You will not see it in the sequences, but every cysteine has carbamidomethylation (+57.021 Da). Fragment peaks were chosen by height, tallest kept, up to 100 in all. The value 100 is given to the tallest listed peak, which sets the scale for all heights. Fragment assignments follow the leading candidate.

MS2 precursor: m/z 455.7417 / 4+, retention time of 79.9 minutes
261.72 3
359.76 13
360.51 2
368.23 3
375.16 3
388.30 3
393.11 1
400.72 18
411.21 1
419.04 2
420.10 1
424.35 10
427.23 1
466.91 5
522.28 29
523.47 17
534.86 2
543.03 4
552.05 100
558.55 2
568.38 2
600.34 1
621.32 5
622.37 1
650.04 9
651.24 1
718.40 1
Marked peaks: 261.72 is y4(2+), 359.76 is y6(2+), 375.16 is y3, 388.30 is y7(2+), 400.72 is b10(3+), 466.91 is b7(2+), 522.28 is y4, 552.05 is b9(2+), 621.32 is y5, 622.37 is y5 isotope, 650.04 is b11(2+)
Interpretation: DRERVFEIGPVFRAE (very high)
Mass error: +0.0 ppm
Share of listed intensity explained: 78%
Bonds covered: 6 of 14
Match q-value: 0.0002
Taxon: Schizosaccharomyces pombe

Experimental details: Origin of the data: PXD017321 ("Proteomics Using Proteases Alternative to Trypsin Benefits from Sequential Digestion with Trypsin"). The sample was sourced from Schizosaccharomyces pombe OY26. The sample: strain: oy26; material: whole cell lysate; extract: in-gel digest with AspN. Proteins were digested with Asp-N. Fragmentation: CID; instrument: LTQ Orbitrap Elite. Expect fragment mass errors of up to 0.5 m/z.